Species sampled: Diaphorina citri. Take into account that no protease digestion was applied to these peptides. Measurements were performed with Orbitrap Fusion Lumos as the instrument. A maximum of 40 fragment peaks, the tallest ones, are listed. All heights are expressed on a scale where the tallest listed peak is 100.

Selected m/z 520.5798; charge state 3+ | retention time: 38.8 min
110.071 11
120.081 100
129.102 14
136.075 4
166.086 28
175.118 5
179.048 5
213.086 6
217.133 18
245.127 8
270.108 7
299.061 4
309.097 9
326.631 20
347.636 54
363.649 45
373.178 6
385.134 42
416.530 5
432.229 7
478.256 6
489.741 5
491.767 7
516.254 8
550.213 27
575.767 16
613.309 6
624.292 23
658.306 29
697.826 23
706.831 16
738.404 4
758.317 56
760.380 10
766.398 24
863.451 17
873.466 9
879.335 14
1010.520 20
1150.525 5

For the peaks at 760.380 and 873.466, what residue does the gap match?
Difference 113.086, in line with leucine or isoleucine (L/I) (residue mass 113.084).

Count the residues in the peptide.
Length: 13 residues.

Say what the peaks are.
- y1 +F, 166.086
- y5, 550.213
- y11 2+, 658.306
- y12 2+ +P, 706.831
- b2 +FP, 245.127
- b6, 760.380
- b7 +L, 873.466
- b8 +H, 1010.520
- b12 2+, 697.826
- a2, 217.133
- internal-PD, 213.086
- internal-PDG, 270.108
- internal-PDGD, 385.134
- internal-PRFD, 516.254
- internal-PPRFD, 613.309
- internal-PRFDLH, 766.398
- imm(H), 110.071
- imm(F), 120.081

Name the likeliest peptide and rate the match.
FPPRFDLHPDGDF [almost certain, 99%]

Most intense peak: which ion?
For m/z 120.081, the assignment is imm(F): the immonium ion of phenylalanine.